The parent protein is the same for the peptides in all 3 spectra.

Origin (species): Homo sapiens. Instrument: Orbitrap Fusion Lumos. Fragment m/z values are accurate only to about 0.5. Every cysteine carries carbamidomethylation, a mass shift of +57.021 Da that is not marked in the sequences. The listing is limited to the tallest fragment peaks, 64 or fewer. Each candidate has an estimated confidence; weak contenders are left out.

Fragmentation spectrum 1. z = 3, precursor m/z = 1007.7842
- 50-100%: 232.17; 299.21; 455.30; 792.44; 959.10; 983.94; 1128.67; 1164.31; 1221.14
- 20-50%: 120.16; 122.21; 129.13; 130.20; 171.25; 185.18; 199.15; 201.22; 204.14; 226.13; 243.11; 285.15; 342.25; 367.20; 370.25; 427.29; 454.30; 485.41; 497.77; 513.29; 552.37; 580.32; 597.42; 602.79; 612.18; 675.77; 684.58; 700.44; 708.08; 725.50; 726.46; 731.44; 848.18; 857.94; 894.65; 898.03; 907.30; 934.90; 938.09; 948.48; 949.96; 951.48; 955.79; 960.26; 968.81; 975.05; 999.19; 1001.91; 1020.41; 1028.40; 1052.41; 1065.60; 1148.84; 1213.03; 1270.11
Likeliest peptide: LGAGALNAGS(ph)YASLEDTSDKLDGTASEDGR (confidence 0.98)
Fragment assignments:
mz,ion
171.25,b2
232.17,y2
299.21,b4
370.25,b5
454.30,y9^2
597.42,b7
725.50,b9
726.46,y14^2
792.44,y8
848.18,y16^2
907.30,y9
948.48,y18^2
951.48,y28^3
983.94,y19^2
1020.41,y10
1028.40,b12-H3PO4
1065.60,y20^2
1128.67,y22-H3PO4^2
1148.84,y21^2 or y11
1213.03,y23^2
1221.14,y24-H3PO4^2 or b25-H2O^2
1270.11,y24^2

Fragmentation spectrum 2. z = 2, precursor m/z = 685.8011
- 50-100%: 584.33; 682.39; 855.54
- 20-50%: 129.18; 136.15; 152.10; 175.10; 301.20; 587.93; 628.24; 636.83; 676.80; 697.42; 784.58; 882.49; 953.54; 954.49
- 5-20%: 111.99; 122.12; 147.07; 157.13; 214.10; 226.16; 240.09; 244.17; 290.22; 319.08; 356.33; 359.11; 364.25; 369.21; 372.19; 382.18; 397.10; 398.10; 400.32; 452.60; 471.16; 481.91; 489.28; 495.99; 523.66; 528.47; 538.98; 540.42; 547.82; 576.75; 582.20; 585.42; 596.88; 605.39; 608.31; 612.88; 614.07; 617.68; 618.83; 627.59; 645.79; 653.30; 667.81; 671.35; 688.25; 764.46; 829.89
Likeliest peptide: SSGSVASLPQS(ph)DR (confidence 0.99)
Fragment assignments:
mz,ion
147.07,a2
157.13,b2-H2O or y1-H2O
175.10,b2 or y1
214.10,b3-H2O
290.22,y2
301.20,b4-H2O
319.08,b4
400.32,b5-H2O
489.28,b6
584.33,y5-H3PO4
636.83,precursor-H3PO4^2
671.35,b8-H2O
676.80,precursor-H2O^2
682.39,y5
697.42,y6-H3PO4
784.58,y7-H3PO4
855.54,y8-H3PO4
882.49,y7
953.54,y8

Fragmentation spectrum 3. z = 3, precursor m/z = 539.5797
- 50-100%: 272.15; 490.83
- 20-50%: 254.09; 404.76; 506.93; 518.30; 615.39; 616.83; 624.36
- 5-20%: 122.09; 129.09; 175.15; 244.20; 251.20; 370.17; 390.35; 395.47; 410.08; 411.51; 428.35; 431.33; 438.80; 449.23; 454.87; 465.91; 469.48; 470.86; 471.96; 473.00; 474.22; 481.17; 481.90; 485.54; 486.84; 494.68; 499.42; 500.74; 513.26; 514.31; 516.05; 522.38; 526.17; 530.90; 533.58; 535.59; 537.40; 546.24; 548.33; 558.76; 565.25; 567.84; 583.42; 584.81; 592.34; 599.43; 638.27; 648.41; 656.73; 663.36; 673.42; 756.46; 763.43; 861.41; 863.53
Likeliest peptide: ASLLHSM(ox)PTHSS(ph)PR (confidence 0.90); ASLLHSM(ox)PTHS(ph)SPR (confidence 0.05)
The fragments leave the site open.
Fragment assignments for the leading candidate:
mz,ion
175.15,y1
244.20,a3
254.09,b3-H2O or y2-H2O
272.15,y2 or b3
428.35,y4-H3PO4
431.33,y7^2
499.42,y9-H3PO4^2
506.93,precursor-H3PO4^3
516.05,y13^3
522.38,b5
526.17,y4
537.40,b10-H2O^2
546.24,b10^2
548.33,y9^2
565.25,y5-H3PO4
567.84,y10-H3PO4^2
616.83,y10^2
624.36,b12-H3PO4^2 or y11-H3PO4^2
663.36,y5
673.42,y11^2 or b12^2
756.46,b7
763.43,y7-H3PO4
861.41,y7

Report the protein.
CLIP-associating protein 2 (CLASP2, O75122).

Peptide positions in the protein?
SSGSVASLPQSDR (310-322), LGAGALNAGSYASLEDTSDKLDGTASEDGR (395-424), ASLLHSMPTHSSPR (1002-1015).

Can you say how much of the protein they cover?
Out of 1294 residues, 57; that is 4%.